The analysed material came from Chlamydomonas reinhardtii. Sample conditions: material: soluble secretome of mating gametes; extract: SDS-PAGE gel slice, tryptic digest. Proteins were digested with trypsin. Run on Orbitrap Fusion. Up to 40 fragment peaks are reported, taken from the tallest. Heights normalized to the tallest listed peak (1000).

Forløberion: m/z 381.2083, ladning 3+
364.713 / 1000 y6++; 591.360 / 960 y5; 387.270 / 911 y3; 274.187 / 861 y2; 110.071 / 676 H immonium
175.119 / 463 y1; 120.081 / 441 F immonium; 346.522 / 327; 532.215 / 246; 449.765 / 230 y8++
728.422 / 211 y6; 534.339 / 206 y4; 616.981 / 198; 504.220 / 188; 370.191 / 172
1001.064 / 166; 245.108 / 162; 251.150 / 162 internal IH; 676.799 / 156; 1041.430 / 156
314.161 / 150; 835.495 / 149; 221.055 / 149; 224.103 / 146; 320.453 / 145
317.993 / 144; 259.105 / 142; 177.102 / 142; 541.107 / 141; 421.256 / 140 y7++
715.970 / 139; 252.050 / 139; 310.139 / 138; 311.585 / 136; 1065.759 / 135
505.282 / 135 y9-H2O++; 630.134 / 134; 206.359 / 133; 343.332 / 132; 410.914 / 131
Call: NEGIHGFLVR
Confidence: 99%
Lower-ranked matches: -
Formula: C51H80N16O14 | Calculated monoisotopic mass: 1140.6040 Da | Intensity explained: 60% | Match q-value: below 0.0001 | Protein match: Acyl-coenzyme A oxidase (CHLRE_11g467350v5, A0A2K3D821) | Location: 216-225 | Species: Chlamydomonas reinhardtii